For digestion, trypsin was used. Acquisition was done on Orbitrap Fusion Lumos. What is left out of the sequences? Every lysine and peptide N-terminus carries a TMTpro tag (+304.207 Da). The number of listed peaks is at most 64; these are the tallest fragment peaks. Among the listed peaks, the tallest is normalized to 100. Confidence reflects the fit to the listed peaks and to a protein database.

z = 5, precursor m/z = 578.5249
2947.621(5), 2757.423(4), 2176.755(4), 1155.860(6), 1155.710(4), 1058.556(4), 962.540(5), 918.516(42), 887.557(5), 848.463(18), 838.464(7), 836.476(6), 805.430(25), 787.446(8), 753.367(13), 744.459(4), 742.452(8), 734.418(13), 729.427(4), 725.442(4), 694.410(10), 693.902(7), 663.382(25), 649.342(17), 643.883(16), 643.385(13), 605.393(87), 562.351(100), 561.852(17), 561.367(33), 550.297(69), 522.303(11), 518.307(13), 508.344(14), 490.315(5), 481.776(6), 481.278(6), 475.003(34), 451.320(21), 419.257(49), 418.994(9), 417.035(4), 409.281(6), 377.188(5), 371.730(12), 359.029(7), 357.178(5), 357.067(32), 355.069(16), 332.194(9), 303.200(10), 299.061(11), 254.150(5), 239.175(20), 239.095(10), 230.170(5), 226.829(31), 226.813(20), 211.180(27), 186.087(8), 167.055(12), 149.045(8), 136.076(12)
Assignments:
| m/z | ion |
|---|---|
| 451.320 | y1 |
| 508.344 | y2 |
| 605.393 | y3 |
| 303.200 | y3++ |
| 742.452 | y4 |
| 371.730 | y4++ |
| 561.852 | y8++ |
| 643.385 | y9++ |
| 693.902 | y10++ |
| 729.427 | y11++ |
| 419.257 | b1 |
| 550.297 | b2 |
| 663.382 | b3 |
| 734.418 | b4 |
| 848.463 | b5 |
| 522.303 | a2 |
| 357.178 | NLE internal |
| 136.076 | imm(Y) |
| 643.883 | y9++ isotope |
| 694.410 | y10++ isotope |
Assignment: NMLANLEQVNATYGPLLHPGK (confident)
PTMs: only the fixed ones
Theoretical neutral mass: 2887.5875 Da
Matched intensity: 41%
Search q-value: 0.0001